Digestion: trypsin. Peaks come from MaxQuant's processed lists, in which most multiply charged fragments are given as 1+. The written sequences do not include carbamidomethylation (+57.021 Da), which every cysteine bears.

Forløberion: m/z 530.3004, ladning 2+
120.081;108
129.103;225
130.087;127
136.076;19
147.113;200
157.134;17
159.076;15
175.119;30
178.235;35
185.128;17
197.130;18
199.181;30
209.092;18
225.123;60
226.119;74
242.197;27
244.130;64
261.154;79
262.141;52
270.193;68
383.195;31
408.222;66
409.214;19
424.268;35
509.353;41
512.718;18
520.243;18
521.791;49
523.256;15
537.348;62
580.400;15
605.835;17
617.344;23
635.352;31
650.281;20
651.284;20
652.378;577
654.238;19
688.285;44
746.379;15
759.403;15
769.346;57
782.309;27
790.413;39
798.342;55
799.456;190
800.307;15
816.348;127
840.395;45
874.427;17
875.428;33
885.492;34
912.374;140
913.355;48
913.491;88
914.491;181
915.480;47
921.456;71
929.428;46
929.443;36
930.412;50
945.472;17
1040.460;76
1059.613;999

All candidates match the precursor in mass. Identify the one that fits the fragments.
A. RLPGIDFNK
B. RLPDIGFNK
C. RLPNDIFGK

Final answer: A, RLPGIDFNK. Matched fragment ions of the b and y series: 11 for A, 8 for B and 4 for C.

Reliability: 99%
Fragment ions:
120.081 → imm F
129.103 → y1-H2O
130.087 → y1-NH3
147.113 → y1
242.197 → a2
244.130 → y2-NH3
261.154 → y2
270.193 → b2
383.195 → internal-PGID
408.222 → y3
424.268 → b4
509.353 → a5
521.791 → prec-NH3^2+
523.256 → y4
537.348 → b5
635.352 → b6-NH3
652.378 → b6
790.413 → y7
799.456 → b7
885.492 → y8-H2O
913.491 → b8